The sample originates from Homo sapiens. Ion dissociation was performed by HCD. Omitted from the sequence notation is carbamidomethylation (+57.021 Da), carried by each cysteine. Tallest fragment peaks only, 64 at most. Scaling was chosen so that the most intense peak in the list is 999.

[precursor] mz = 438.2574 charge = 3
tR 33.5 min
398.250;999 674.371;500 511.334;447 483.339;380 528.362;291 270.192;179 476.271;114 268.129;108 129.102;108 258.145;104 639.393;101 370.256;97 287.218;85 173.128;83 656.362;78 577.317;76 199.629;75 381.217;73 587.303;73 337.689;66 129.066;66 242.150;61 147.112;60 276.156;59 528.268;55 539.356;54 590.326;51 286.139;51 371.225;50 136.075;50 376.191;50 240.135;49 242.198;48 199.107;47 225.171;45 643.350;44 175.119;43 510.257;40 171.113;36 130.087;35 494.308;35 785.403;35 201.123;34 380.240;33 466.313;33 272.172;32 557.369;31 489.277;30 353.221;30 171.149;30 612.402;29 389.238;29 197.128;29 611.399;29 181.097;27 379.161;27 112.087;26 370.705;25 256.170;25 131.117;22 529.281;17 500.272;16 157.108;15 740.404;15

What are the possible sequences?
- RIQLQPTSIEK (very high, 99%)

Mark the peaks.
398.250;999 [b3] 674.371;500 [y6] 511.334;447 [b4] 483.339;380 [a4] 528.362;291 [n/a] 270.192;179 [b2] 476.271;114 [y4] 268.129;108 [PTS-H2O internal] 129.102;108 [y1-H2O] 258.145;104 [y2-H2O] 639.393;101 [b5] 370.256;97 [a3] 287.218;85 [n/a] 173.128;83 [SI-CO internal] 656.362;78 [y6-H2O] 577.317;76 [y5] 199.629;75 [b3 2+] 381.217;73 [n/a] 587.303;73 [n/a] 337.689;66 [y6 2+] 129.066;66 [n/a] 242.150;61 [IQ internal] 147.112;60 [y1] 276.156;59 [y2] 528.268;55 [PTSIE internal] 539.356;54 [n/a] 590.326;51 [n/a] 286.139;51 [PTS internal] 371.225;50 [y3-H2O] 136.075;50 [n/a] 376.191;50 [n/a] 240.135;49 [n/a] 242.198;48 [a2] 199.107;47 [PT internal] 225.171;45 [n/a] 643.350;44 [n/a] 175.119;43 [n/a] 510.257;40 [n/a] 171.113;36 [PT-CO internal] 130.087;35 [y1-NH3] 494.308;35 [b4-NH3] 785.403;35 [y7-NH3] 201.123;34 [SI internal] 380.240;33 [b3-H2O] 466.313;33 [n/a] 272.172;32 [n/a] 557.369;31 [n/a] 489.277;30 [n/a] 353.221;30 [n/a] 171.149;30 [n/a] 612.402;29 [n/a] 389.238;29 [y3] 197.128;29 [n/a] 611.399;29 [a5] 181.097;27 [PT-H2O internal] 379.161;27 [n/a] 112.087;26 [immonium R-NH3] 370.705;25 [n/a] 256.170;25 [b4 2+] 131.117;22 [n/a] 529.281;17 [n/a] 500.272;16 [n/a] 157.108;15 [n/a] 740.404;15 [n/a]

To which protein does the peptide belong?
Mannose-1-phosphate guanylyltransferase catalytic subunit beta (GMPPB, Q9Y5P6), residues 185 to 195.

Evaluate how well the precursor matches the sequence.
The computed m/z is 438.2576; the error is therefore -0.5 ppm.